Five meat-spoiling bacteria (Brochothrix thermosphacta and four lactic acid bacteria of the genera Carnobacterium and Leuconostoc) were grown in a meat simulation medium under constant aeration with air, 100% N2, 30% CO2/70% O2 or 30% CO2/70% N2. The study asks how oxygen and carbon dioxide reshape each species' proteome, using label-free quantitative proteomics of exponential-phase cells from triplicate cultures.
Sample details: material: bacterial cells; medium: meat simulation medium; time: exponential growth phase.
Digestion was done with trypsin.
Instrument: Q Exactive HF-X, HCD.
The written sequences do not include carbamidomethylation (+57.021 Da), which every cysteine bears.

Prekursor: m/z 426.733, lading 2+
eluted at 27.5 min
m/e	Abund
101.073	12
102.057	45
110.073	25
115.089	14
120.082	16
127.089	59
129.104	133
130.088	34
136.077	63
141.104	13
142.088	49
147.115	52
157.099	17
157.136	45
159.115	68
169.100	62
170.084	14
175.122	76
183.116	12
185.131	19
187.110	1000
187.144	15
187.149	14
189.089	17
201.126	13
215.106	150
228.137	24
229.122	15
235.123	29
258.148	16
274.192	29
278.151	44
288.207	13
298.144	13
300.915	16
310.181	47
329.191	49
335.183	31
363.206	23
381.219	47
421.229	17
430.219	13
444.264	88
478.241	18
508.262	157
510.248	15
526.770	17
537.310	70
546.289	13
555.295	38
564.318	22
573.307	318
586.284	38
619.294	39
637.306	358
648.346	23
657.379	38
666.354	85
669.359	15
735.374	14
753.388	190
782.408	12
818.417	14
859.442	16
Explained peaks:
| m/z | ion |
|---|---|
| 187.110 | b2 |
| 753.388 | y7 |
| 129.104 | y1-H2O |
| 666.354 | y6 |
| 537.310 | y5 |
| 159.115 | a2 |
| 136.077 | Y immonium |
| 169.100 | b2-H2O |
| 147.115 | y1 |
| 381.219 | y3 |
| 310.181 | y2 |
| 102.057 | E immonium |
| 130.088 | y1-NH3 |
| 228.137 | int GVA |
| 648.346 | y6-H2O |
| 363.206 | y3-H2O |
| 157.099 | int GV |
| 735.374 | y7-H2O |
| 298.144 | b3-H2O |
Possible peptides: {"VSEGVAYK": 0.99}
Chemical formula: C38H61N9O13 | Calculated mass: 851.4389 Da | Matched intensity: 50% | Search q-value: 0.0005 | Protein: MBL fold metallo-hydrolase (RAK27_07335, A0AAW9JXV8) | Precursor neutral mass: 851.451 Da | Order taken from the database: G4-V5